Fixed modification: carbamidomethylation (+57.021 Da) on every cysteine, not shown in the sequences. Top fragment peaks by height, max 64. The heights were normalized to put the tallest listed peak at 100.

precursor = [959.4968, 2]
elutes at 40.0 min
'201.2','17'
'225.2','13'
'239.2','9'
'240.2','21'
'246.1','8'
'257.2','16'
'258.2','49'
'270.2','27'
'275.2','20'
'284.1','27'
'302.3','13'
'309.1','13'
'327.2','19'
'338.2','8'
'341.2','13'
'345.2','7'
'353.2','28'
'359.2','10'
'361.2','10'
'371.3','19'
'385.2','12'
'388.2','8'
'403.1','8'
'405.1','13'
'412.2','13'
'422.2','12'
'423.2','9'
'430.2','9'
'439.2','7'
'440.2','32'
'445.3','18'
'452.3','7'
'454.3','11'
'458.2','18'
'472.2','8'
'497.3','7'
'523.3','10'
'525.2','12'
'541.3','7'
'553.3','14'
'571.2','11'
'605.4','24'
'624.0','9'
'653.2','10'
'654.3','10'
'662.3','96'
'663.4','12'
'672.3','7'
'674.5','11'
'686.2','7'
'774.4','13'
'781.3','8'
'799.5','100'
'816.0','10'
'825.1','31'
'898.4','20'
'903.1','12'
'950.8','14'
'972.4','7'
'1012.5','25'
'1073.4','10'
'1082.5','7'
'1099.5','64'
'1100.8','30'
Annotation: 275.2 y2 +QK | 388.2 y3 +L | 445.3 y4 +G | 605.4 y5 +C | 662.3 y6 +G | 799.5 y7 +H | 898.4 y8 +V | 1012.5 y9 +N | 1099.5 y10 +S | 624.0 y11 2+ +F | 674.5 y12 2+ +T | 774.4 y14 2+ +SL | 825.1 y15 2+ +T | 903.1 y17 2+ +GV | 270.2 b3 +IGV | 371.3 b4 +T | 458.2 b5 +S | 571.2 b6 +L | 672.3 b7 +T | 257.2 y2-H2O | 258.2 y2-NH3 | 781.3 y7-H2O | 1082.5 y10-NH3 | 541.3 y10-H2O 2+ | 353.2 b4-H2O | 440.2 b5-H2O | 553.3 b6-H2O | 430.2 a5 | 950.8 prec-H2O 2+ | 663.4 y6 iso1
Best match: IGVTSLTFSNVHGCGLQK
Reliability: 99%
Modifications: only the fixed ones | Formula: C83H136N24O26S | Intensity explained: 64% | Cleavages seen: 15 of 17 | Protein match: Nitrogen regulatory PII-like protein (nrgB, Q07428) | Residues: 27-44

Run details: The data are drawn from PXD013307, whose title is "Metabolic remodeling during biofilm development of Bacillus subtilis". Source organism: Bacillus subtilis subsp. subtilis NCIB 3610 = ATCC 6051 = DSM 10. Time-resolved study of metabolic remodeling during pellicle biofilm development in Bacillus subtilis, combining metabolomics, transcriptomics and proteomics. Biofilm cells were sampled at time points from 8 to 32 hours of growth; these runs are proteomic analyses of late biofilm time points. Conditions of this sample: strain: NCIB 3610; material: pellicle biofilm cells; time: 32 h. The enzyme used for digestion was trypsin. These are HCD spectra. The fragment scans are low resolution (about ±0.5 m/z).